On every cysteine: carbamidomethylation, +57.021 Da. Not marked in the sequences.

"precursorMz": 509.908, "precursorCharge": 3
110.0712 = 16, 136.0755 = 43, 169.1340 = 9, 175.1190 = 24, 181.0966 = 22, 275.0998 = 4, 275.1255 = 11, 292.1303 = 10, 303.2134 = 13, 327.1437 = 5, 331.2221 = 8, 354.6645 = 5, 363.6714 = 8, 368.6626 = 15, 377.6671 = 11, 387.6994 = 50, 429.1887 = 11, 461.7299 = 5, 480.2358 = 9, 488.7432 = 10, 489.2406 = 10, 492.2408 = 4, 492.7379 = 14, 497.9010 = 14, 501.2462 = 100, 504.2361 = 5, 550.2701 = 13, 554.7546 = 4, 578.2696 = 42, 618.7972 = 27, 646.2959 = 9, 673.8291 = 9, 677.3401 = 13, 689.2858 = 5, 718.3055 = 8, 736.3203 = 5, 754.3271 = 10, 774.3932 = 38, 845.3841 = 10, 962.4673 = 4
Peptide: YQHHSTPVCDRK (very strong, 99%)
Elemental formula: C64H98N22O20S; Theoretical neutral mass: 1526.7048 Da; Backbone bonds with an ion: 8 of 11; Source protein: Forkhead box protein F2 (FOXF2, Q12947); Taxon: Homo sapiens; Precursor neutral mass: 1526.702 Da; Order not shown by the fragments: Y1-Q2, C9-D10, R11-K12
Fragment annotation: 110.0712 [imm(H)]; 136.0755 [imm(Y)]; 275.0998 [b2-NH3]; 275.1255 [int. HH]; 292.1303 [b2]; 303.2134 [y2]; 327.1437 [b5++]; 368.6626 [b6-H2O++]; 377.6671 [b6++]; 387.6994 [y6++]; 429.1887 [b3]; 504.2361 [precursor-NH3+++]; 550.2701 [y9++]; 578.2696 [y4]; 618.7972 [y10++]; 673.8291 [y11-H2O++]; 677.3401 [y5]; 736.3203 [b6-H2O]; 754.3271 [b6]; 774.3932 [y6]; 962.4673 [y8]

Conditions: Source organism: Homo sapiens. The sample: strain: U2OS; extract: His10-SUMO-2 conjugate purification (denaturing). The proteins were cleaved with trypsin. Fragment ions were generated by HCD.